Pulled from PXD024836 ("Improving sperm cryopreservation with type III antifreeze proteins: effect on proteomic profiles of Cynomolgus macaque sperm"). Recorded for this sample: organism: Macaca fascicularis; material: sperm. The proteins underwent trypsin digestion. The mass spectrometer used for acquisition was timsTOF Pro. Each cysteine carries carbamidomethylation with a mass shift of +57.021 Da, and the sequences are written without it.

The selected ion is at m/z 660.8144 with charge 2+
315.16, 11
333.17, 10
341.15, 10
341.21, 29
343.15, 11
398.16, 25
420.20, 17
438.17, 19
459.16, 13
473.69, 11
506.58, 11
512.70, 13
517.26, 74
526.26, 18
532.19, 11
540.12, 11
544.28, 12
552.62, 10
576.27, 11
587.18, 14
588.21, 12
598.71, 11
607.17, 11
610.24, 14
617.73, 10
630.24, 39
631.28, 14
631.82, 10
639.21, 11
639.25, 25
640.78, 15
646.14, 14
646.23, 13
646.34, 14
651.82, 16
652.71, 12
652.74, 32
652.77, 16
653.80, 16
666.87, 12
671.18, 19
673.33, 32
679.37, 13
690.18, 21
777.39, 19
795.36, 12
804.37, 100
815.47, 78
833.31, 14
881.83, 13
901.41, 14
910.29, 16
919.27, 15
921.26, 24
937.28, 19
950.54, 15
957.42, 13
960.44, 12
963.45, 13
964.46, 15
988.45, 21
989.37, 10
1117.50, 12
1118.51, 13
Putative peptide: SNRPAFMPSEGK
Certainty: 99%
Mods: none; Elemental formula: C56H89N17O18S; Calculated monoisotopic mass: 1319.6292 Da; Precursor mass error: -11.3 ppm; Backbone bonds with an ion: 7 of 11; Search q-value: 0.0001; Measured neutral mass: 1319.614 Da; Peptide ends: one end was not made by the enzyme
Interpreted peaks:
  333.17 y3
  420.20 y4
  517.26 y5
  795.36 y7
  963.45 y9
  526.26 b5
  673.33 b6
  804.37 b7
  901.41 b8
  988.45 b9
  1117.50 b10
  315.16 y3-H2O
  631.28 y6-NH3
  341.15 b3-NH3
  651.82 prec-H2O^2+
  964.46 y9 isotope
  1118.51 b10 isotope